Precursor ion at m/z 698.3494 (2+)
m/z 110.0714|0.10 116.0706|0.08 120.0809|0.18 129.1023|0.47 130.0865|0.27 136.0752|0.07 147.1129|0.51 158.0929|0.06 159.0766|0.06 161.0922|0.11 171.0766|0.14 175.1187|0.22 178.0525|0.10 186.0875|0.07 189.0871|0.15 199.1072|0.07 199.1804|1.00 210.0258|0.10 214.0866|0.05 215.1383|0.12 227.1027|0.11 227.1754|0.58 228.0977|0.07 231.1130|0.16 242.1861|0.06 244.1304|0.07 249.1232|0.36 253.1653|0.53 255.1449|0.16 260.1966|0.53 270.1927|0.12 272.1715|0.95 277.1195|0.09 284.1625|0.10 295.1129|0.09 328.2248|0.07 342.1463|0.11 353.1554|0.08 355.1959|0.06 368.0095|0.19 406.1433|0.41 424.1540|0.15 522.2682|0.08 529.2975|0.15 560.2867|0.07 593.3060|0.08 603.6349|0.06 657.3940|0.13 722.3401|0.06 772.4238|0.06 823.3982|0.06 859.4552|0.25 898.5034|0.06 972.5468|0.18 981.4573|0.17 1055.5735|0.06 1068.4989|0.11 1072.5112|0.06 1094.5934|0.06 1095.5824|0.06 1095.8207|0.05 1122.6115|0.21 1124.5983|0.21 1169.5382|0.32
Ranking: {"EFM(+15.99)ISDKGPDIK": "very likely, 90%"}
Modifications: oxidation on M3; Calculated monoisotopic mass: 1394.6752 Da; Backbone bonds with an ion: 8 of 11; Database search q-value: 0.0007; Taxon: Synechococcus elongatus; Precursor neutral mass: 1394.684 Da; Order not shown by the fragments: E1-F2, G8-D10
Labelled peaks: {"immonium F": 120.0809, "y1-H2O": 129.1023, "y1-NH3": 130.0865, "y1": 147.1129, "y2-H2O": 242.1861, "a2": 249.1232, "y2": 260.1966, "b2": 277.1195, "b3-H2O": 406.1433, "b3": 424.1540, "y5": 529.2975, "y10 2+": 560.2867, "y6": 657.3940, "y7": 772.4238, "y8": 859.4552, "y9": 972.5468, "y10-CH4SO": 1055.5735}

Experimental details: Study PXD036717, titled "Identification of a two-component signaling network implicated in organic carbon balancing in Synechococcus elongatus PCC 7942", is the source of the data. Organism(s): Synechococcus elongatus PCC 7942 = FACHB-805. Sample conditions: strain: PCC 7942; material: cells; genotype: sucrose export strain (CscB-SPS); extract: streptavidin-enriched biotinylated proteins; comparison: ManS-APEX2 bait versus parent strain without fusion. Digestion protease: trypsin. Source instrument: Q Exactive. These are deconvoluted peaks, so an ion of higher charge, the precursor included, can appear at its 1+ m/z.